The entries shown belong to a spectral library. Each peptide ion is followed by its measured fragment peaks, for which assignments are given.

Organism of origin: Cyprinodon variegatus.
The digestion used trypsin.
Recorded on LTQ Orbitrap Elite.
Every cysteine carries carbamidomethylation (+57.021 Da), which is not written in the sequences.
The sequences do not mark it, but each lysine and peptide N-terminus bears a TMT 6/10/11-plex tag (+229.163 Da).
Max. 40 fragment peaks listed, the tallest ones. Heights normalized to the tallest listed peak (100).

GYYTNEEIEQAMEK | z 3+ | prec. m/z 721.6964
102.055 ... 29 "immonium E"
132.066 ... 17
230.170 ... 80 "intact tag"
251.248 ... 76
255.248 ... 100
255.261 ... 66
257.255 ... 60
257.268 ... 18
259.273 ... 34
261.269 ... 27
376.276 ... 37 "y1"
424.144 ... 19
429.088 ... 70
447.099 ... 17
449.174 ... 51
450.255 ... 17 "b2"
505.317 ... 30 "y2"
521.160 ... 53
564.353 ... 17
613.319 ... 33 "b3"
636.357 ... 34 "y3"
707.393 ... 32 "y4"
714.365 ... 26 "b4"
818.426 ... 17 "y5-NH3"
828.408 ... 57 "b5"
923.575 ... 25
930.462 ... 16
957.444 ... 41 "b6"
1086.485 ... 60 "b7"
1288.608 ... 17
1289.601 ... 18
1339.517 ... 21
1343.146 ... 18
1407.329 ... 23
1586.286 ... 20
1612.754 ... 25
1612.975 ... 19
1665.994 ... 19
1701.064 ... 19
1717.853 ... 18
ID confidence: confident